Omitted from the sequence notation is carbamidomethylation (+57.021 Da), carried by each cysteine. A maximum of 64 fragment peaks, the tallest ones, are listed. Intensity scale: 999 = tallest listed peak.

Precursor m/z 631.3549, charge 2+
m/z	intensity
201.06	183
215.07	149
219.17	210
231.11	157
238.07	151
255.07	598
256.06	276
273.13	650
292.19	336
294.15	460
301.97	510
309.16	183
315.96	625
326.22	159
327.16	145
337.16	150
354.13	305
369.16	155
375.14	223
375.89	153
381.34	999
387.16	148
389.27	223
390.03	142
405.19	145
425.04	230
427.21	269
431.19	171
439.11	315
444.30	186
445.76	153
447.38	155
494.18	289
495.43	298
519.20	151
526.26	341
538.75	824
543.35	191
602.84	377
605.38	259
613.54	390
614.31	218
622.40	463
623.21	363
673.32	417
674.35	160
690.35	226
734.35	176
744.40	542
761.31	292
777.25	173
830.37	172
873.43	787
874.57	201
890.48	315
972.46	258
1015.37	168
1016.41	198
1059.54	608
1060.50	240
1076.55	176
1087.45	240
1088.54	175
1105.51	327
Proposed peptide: GQSVEAFVLRR
Estimated confidence: 0.99
Mods: none
Molecular formula: C55H92N18O16
Precursor mass error: +1.1 ppm
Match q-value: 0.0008
From protein: Alkaline phosphatase D (phoD, P42251)
Position in protein: 281-291
Protein's organism: Bacillus subtilis
Peak assignments:
y(3) +LRR: 444.30
y(4) +V: 543.35
y(5) +F: 690.35
y(6) +A: 761.31
y(6)++: 381.34
y(7) +E: 890.48
y(7)++: 445.76
y(8)++ +V: 495.43
y(9) +S: 1076.55
y(9)++: 538.75
y(10)++ +Q: 602.84
b(3) +GQS: 273.13
b(10): 1087.45
y(3)-NH3: 427.21
y(8)-NH3: 972.46
b(3)-H2O: 255.07
b(4)-H2O: 354.13
precursor-H2O++: 622.40
b(10) iso1: 1088.54

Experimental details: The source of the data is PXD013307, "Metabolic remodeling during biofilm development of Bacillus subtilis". The analysed material came from Bacillus subtilis subsp. subtilis NCIB 3610 = ATCC 6051 = DSM 10. The sample: strain: NCIB 3610; material: pellicle biofilm cells; time: 32 h. Protein digestion was performed with trypsin. The technique used to fragment the peptides was HCD. The fragment scans are low resolution (about ±0.5 m/z).